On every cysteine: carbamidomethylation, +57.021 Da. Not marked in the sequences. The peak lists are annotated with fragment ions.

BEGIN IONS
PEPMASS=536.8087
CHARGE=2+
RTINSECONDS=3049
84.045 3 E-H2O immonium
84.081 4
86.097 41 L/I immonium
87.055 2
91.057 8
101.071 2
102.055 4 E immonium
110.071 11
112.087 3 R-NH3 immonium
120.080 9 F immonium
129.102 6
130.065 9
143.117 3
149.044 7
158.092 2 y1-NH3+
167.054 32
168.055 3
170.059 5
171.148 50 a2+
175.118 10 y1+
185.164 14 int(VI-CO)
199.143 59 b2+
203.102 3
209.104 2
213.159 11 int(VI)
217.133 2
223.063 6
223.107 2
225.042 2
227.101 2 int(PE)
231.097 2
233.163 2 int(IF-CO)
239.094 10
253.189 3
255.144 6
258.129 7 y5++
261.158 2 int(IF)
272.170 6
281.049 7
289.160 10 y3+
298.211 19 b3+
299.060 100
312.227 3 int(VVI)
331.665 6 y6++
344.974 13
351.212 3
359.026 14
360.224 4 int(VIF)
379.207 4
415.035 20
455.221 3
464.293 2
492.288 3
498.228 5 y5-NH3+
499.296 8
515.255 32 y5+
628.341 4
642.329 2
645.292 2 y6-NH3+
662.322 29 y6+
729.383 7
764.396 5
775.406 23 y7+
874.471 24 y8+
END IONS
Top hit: VVVIFPEGGR
Reliability: secure
Runners-up: n/a
Theoretical neutral mass: 1071.6077 Da
Mass error: -4.5 ppm
Backbone bonds with an ion: 6 of 9
Order taken from the database: P6-E7

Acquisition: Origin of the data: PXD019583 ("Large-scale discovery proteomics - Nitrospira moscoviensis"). Sample origin: Nitrospira moscoviensis. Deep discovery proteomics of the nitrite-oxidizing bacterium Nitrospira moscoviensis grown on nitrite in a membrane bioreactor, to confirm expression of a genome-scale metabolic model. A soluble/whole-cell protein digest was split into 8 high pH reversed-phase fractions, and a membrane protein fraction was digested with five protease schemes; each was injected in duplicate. Experimental condition: run type: fraction series; strain: M-1; genome: NZ_CP011801.1; material: cells; medium: NOB mineral salts medium with nitrite; setting: membrane bioreactor, steady state; extract: soluble protein fraction, high pH reversed-phase fractionated; fraction: high pH fraction 6. The peptides come from proteins digested with trypsin. Data acquired on Q Exactive.